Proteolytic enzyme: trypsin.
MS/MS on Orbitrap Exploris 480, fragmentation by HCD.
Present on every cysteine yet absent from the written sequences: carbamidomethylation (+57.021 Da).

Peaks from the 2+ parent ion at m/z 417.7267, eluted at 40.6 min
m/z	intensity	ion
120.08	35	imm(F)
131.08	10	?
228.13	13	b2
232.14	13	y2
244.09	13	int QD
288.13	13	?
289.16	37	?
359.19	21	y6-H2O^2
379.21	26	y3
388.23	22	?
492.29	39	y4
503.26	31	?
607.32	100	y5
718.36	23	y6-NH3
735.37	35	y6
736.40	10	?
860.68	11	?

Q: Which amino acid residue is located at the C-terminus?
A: Arginine, R.

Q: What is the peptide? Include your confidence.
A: VQDLFGR
How sure: 99%

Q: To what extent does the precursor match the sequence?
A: The theoretical m/z is 417.7271, which gives an error of -0.8 ppm.

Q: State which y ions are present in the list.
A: y2, y3, y4, y5 and y6.